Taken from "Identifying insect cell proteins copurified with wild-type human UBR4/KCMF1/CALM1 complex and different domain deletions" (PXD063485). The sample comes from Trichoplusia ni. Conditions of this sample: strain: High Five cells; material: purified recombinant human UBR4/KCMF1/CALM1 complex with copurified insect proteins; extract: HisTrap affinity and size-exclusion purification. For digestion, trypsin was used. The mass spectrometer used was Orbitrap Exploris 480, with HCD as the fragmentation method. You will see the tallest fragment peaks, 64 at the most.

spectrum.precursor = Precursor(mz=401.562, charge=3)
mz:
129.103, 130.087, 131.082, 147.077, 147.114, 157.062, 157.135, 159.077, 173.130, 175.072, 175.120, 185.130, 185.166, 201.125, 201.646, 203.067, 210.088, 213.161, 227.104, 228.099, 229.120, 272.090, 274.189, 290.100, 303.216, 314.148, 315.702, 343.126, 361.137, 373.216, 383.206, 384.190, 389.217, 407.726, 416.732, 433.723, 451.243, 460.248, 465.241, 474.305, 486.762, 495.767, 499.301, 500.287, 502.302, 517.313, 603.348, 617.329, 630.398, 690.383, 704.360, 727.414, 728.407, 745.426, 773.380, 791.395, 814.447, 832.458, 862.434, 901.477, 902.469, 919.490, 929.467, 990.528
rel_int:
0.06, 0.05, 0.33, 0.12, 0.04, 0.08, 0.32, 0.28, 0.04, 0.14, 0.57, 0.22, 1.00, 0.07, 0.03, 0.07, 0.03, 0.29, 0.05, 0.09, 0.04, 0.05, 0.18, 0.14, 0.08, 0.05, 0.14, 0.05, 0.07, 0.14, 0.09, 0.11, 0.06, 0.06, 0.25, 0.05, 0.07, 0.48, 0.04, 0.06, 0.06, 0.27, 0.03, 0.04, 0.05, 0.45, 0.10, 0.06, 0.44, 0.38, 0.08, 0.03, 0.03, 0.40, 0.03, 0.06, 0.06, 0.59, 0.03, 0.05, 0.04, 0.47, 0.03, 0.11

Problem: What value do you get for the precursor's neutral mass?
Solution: 1201.664 Da, the result of (m/z minus 1.00728) times 3.

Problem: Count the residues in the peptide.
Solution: A total of 11 residues.

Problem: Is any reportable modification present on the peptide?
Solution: The answer is no.

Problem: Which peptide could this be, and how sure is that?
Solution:
- VLASSDLDVRK | 0.99

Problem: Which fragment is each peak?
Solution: 129.103 -> y1-H2O; 130.087 -> y1-NH3; 131.082 -> int AS-CO; 147.077 -> int SS-CO; 147.114 -> y1; 157.062 -> int SS-H2O; 157.135 -> int LA-CO; 159.077 -> int AS; 175.072 -> int SS; 185.130 -> int LA; 185.166 -> a2; 201.125 -> int DL-CO; 201.646 -> y3++; 203.067 -> int SD; 213.161 -> b2; 229.120 -> int DL; 272.090 -> int SSD-H2O; 290.100 -> int SSD; 303.216 -> y2; 315.702 -> y5++; 361.137 -> int ASSD; 373.216 -> y6++; 407.726 -> y7-H2O++; 416.732 -> y7++; 451.243 -> y8-H2O++; 460.248 -> y8++; 486.762 -> y9-H2O++; 495.767 -> y9++; 499.301 -> y4-H2O; 500.287 -> y4-NH3; 517.313 -> y4; 630.398 -> y5; 727.414 -> y6-H2O; 745.426 -> y6; 814.447 -> y7-H2O; 832.458 -> y7; 901.477 -> y8-H2O; 902.469 -> y8-NH3; 919.490 -> y8; 990.528 -> y9

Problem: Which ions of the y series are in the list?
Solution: y1, y2, y3, y4, y5, y6, y7, y8 and y9.

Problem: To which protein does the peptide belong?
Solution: Coatomer subunit beta (LOC113506395, A0A7E5WW29), residues 330 to 340; the same sequence is also encoded elsewhere (other genes: 1).

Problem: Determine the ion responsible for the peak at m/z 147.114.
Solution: The peak at m/z 147.114 comes from y1, that is, the last residue (K), charge 1+.

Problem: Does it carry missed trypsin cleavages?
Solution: 1, namely after R10.